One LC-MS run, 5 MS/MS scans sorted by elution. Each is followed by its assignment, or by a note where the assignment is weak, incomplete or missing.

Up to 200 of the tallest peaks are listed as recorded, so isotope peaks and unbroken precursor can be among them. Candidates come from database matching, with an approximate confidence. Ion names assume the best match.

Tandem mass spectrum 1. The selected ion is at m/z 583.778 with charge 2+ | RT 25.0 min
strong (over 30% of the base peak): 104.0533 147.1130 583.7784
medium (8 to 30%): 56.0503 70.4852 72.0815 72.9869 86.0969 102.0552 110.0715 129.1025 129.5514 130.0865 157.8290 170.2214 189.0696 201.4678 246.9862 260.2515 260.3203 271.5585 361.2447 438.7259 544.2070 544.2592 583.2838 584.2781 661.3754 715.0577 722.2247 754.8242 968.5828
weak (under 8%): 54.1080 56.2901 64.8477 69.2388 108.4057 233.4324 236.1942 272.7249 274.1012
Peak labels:
mz,ion
147.1130,y1 +K
361.2447,y3 +TL
661.3754,y5 +YH
189.0696,b2 +MG
129.1025,y1-18
130.0865,y1-17
583.7784,parent(2+)
274.1012,internal GSE
86.0969,Imm-L/I
102.0552,Imm-E
104.0533,Imm-M
110.0715,Imm-H
584.2781,parent(2+)+i
Candidate: MGSETYHTLK (more likely than not, 65%); else none of these (less likely, 35%)

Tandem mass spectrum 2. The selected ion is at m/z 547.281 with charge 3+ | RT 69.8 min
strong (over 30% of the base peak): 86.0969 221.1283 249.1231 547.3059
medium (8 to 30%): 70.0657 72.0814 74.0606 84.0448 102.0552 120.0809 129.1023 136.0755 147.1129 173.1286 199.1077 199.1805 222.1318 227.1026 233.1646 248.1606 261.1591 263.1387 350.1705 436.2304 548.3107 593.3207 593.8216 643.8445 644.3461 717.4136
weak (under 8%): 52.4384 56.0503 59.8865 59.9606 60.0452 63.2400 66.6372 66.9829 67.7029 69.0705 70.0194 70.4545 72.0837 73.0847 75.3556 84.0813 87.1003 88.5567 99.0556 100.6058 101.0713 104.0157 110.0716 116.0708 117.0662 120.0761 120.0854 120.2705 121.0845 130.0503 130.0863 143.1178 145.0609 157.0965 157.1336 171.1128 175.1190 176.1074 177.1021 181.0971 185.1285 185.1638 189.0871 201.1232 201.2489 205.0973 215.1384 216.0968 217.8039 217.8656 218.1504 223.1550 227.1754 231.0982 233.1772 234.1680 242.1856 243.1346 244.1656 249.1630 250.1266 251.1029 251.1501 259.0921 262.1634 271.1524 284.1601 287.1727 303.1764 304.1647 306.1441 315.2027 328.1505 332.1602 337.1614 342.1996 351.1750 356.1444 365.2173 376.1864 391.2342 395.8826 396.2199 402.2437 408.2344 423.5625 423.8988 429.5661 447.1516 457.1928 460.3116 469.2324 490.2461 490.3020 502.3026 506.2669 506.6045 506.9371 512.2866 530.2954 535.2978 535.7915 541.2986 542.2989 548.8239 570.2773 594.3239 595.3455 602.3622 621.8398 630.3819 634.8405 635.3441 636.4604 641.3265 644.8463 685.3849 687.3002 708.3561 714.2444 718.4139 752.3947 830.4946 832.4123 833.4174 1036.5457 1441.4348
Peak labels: none
Candidate: not identified

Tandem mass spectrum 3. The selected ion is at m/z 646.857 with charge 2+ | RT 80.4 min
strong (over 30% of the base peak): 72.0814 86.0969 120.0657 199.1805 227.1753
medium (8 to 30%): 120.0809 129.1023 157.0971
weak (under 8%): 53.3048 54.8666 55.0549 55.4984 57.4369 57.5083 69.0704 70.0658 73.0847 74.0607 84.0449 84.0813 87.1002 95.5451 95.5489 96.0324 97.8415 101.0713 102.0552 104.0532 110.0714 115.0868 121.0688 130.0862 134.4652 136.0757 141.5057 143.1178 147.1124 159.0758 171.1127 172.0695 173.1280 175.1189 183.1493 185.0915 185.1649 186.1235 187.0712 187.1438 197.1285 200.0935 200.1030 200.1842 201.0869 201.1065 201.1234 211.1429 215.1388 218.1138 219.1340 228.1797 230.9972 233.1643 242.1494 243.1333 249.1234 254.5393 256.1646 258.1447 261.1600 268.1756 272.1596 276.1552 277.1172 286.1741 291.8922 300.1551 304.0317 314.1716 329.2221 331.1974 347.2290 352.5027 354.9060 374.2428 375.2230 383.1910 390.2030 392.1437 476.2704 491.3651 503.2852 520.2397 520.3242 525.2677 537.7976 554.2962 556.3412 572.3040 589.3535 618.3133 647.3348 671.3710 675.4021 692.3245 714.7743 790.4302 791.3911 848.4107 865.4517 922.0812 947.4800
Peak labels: none
Candidate: unknown

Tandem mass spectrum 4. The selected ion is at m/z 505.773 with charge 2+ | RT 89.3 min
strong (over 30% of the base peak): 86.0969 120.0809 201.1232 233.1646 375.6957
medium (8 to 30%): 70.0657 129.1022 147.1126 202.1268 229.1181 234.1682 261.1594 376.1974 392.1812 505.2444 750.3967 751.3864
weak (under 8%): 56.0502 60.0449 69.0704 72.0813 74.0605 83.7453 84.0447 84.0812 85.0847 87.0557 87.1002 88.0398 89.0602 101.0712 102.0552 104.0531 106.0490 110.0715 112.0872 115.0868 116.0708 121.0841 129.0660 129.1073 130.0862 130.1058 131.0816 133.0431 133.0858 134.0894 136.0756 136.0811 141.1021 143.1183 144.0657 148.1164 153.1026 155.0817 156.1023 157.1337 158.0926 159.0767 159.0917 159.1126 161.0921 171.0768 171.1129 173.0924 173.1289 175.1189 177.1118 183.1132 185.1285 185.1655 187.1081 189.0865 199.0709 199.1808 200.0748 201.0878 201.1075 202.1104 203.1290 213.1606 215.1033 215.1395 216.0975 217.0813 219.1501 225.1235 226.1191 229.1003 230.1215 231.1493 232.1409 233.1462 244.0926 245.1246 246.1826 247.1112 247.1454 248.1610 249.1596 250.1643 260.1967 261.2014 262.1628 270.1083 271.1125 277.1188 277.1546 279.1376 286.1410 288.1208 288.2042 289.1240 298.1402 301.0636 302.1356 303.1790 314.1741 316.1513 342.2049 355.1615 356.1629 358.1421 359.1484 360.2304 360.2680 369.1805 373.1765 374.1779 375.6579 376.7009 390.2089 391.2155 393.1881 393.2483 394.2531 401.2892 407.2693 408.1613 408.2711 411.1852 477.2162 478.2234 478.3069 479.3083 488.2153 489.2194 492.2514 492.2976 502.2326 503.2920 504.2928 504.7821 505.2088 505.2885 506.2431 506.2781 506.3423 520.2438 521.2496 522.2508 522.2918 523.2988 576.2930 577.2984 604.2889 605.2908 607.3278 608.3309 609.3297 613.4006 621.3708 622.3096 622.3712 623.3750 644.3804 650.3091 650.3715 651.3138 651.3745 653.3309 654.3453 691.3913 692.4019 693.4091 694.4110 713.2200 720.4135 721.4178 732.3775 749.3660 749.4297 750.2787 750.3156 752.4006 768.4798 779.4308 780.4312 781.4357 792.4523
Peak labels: none
Candidate: no peptide assigned

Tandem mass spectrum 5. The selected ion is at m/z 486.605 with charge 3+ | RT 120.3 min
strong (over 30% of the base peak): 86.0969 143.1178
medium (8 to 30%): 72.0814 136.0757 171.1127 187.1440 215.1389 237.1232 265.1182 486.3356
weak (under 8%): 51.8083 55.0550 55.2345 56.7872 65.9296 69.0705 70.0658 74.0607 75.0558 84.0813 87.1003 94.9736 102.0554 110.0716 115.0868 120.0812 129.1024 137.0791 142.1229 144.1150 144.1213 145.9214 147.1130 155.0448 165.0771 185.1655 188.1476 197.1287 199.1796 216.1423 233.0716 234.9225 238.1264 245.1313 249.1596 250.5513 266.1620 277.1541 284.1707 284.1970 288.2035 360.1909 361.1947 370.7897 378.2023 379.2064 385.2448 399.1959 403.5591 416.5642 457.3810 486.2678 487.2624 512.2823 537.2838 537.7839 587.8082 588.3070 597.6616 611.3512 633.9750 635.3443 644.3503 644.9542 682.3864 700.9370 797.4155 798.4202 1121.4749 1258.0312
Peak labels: none
Candidate: unassigned

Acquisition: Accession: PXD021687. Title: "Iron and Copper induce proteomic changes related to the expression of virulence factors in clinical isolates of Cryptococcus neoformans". The sample under study is from Cryptococcus neoformans VNI. Conditions of this sample: strain: clinical isolate 2807 (VNI); material: cytoplasmic protein extract of yeast cells; medium: minimal medium. Protease: trypsin. Data acquired on Q Exactive HF.